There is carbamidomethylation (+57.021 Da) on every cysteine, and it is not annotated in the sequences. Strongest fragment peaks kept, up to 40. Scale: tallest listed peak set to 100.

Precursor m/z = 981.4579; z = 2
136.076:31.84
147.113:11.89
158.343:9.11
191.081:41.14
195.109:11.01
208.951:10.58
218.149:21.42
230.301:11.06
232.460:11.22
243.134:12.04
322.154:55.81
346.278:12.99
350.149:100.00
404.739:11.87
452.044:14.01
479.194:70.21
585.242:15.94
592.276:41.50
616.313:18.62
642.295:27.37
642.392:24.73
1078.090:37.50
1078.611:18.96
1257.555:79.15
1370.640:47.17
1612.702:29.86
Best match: YWELIYEDCMDLIAK (fairly confident, 90%)
Chemical formula: C90H132N18O27S2 | Mass error: +3.1 ppm | Matched intensity: 61% | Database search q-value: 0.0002 | Protein: Citrate synthase, mitochondrial (Cs, Q9CZU6) | Position in protein: 194-208
Fragment annotation: b2 (350.149); y10 (1257.555); b3 (479.194); a2 (322.154); y11 (1370.640); b4 (592.276); imm Y (136.076); y2 (218.149); int EL (243.134); y1 (147.113)

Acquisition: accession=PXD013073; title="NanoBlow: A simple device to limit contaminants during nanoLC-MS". The material is from Mus musculus. Sample conditions: material: brain tryptic digest; dose: 100 ng peptide injected. Enzyme: trypsin. Fragmentation by HCD; spectra measured on Q Exactive.